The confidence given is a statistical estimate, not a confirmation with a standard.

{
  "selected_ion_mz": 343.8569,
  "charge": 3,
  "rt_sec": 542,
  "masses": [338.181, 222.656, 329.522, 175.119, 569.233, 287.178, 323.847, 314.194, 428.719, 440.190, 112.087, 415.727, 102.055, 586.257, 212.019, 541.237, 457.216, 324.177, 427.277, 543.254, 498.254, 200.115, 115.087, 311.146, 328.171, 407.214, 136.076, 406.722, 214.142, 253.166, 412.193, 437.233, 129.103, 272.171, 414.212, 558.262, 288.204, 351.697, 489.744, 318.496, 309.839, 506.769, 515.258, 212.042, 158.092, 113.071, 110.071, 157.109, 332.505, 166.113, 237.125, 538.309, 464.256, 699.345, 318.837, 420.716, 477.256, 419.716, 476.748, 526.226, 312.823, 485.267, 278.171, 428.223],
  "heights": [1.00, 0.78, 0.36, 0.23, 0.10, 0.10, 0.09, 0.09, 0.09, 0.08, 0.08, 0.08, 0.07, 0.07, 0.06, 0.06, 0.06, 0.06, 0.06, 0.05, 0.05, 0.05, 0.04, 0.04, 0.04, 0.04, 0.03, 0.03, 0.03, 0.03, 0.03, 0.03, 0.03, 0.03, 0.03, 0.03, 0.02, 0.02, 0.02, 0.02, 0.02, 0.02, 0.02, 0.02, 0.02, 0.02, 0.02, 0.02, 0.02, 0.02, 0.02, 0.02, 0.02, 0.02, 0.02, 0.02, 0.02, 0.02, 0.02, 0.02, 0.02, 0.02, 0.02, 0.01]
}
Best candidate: [Carbamyl]-RQEELRR
Estimated confidence: 0.85
Competing matches: something else (confidence 0.15)
PTMs: carbamylation on the N-terminus
Intensity explained: 69%
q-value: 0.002
Measured neutral mass: 1028.549 Da
Peak annotations:
338.181 parent-NH3^3
222.656 y3^2
175.119 y1
569.233 b4-NH3
287.178 y4^2
314.194 y2-NH3
440.190 b3-NH3
112.087 imm R-NH3
415.727 y6^2
102.055 imm E
586.257 b4
457.216 b3
427.277 y3-NH3
200.115 b1
311.146 b2-NH3
328.171 b2
407.214 y6-NH3^2
406.722 y6-H2O^2
214.142 y3-NH3^2
558.262 a4
351.697 y5^2
158.092 y1-NH3
157.109 y1-H2O
166.113 y2^2
699.345 b5
419.716 b6-NH3^2
278.171 y4-H2O^2
428.223 b6^2

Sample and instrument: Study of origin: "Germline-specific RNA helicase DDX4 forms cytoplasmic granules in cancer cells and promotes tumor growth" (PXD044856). Source species: Homo sapiens. Immunoprecipitation with anti-DDX4 or control IgG; peptides separated on a 15 cm C18 nano-column with a 40 min gradient on Easy-nLC1200 coupled to Q Exactive HF, data-dependent top-10 HCD. Conditions of this sample: treatment: anti-DDX4 immunoprecipitation; extract: immunoprecipitate. Proteins were digested with trypsin. Fragmented using HCD.